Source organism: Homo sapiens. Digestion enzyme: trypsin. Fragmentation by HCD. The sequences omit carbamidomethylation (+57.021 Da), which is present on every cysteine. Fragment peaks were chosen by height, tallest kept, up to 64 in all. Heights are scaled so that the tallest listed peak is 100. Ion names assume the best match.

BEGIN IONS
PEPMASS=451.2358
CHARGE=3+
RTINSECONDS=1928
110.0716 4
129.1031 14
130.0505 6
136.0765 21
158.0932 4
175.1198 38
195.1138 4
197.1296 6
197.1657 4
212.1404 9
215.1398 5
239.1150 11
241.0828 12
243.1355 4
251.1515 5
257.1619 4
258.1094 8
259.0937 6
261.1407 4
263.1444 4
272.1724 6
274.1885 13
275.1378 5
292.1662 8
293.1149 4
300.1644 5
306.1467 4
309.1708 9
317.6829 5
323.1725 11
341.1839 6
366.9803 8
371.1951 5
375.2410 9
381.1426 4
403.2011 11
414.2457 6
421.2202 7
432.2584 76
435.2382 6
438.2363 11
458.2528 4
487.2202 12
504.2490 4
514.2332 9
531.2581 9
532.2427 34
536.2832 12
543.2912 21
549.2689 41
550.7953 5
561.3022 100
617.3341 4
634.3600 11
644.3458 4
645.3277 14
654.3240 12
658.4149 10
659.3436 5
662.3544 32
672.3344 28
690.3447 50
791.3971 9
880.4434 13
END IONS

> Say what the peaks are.
m/z 175.1198: y1 +R
m/z 274.1885: y2 +V
m/z 375.2410: y3 +T
m/z 432.2584: y4 +G
m/z 561.3022: y5 +E
m/z 690.3447: y6 +E
m/z 292.1662: b2 +KY
m/z 549.2689: b4 +EQ
m/z 275.1378: b4(2+)
m/z 662.3544: b5 +I
m/z 791.3971: b6 +E
m/z 158.0932: y1-NH3
m/z 257.1619: y2-NH3
m/z 414.2457: y4-H2O
m/z 543.2912: y5-H2O
m/z 672.3344: y6-H2O
m/z 403.2011: b3-H2O
m/z 531.2581: b4-H2O
m/z 532.2427: b4-NH3
m/z 644.3458: b5-H2O
m/z 645.3277: b5-NH3
m/z 634.3600: a5
m/z 215.1398: internal IE-CO
m/z 241.0828: internal EE-H2O
m/z 243.1355: internal IE
m/z 258.1094: internal EQ
m/z 259.0937: internal EE
m/z 293.1149: internal YE
m/z 371.1951: internal EQI
m/z 136.0765: imm Y

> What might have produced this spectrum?
KYEQIEEGTVR, 99%

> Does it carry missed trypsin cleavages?
Yes: after K1 (1 in all).

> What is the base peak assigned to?
Peak m/z 561.3022 -> y5: the last 5 residues (EGTVR), charge 1+.